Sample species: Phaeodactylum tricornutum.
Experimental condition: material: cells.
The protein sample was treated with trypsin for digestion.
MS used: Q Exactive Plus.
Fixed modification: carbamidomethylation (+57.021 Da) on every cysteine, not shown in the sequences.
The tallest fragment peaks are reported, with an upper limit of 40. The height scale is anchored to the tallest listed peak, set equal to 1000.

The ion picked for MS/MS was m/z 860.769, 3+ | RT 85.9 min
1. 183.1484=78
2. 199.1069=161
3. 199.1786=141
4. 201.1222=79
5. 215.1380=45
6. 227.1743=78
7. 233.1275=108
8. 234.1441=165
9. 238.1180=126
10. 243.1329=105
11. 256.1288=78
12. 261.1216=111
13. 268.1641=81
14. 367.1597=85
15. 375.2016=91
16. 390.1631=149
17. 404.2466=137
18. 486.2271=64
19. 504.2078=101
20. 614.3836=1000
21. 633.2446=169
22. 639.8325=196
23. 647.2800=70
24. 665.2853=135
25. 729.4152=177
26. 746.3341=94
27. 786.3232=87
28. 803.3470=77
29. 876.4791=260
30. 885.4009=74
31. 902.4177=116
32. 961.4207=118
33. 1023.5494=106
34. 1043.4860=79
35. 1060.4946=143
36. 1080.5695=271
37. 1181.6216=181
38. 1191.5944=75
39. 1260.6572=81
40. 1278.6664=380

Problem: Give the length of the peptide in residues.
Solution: The peptide is 24 residues long.

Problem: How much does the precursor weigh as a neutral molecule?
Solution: M = (m/z − 1.00728) × 3 = 2579.285 Da.

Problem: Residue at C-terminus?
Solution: Lysine, written K.

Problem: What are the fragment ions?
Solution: 614.3836 y6+, 1278.6664 y12+, 1080.5695 y10+, 876.4791 y8+, 639.8325 y12++, 1181.6216 y11+, 729.4152 y7+, 234.1441 y2+, 199.1069 internal-PT, 390.1631 internal-PYE, 1060.4946 b10+, 404.2466 y4+, 238.1180 b3-H2O+, 961.4207 b9+, 261.1216 internal-PY, 233.1275 internal-PY-CO, 1023.5494 y9+, 243.1329 internal-EL, 504.2078 internal-PYEN, 746.3341 internal-PYENEL, 268.1641 internal-PLG, 1260.6572 y12-H2O+, 201.1222 internal-LS, 256.1288 b3+, 215.1380 internal-EL-CO

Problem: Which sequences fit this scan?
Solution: ASPYENELGVIEPTGFFDPLGLSK [99%]

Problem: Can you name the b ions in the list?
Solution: b3, b9 and b10.

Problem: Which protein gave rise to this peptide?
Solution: Protein fucoxanthin chlorophyll a/c protein (PTTT1_LOCUS22645, A0A8J9S671), residues 30 to 53.

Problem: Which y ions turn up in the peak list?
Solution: y2, y4, y6, y7, y8, y9, y10, y11 and y12.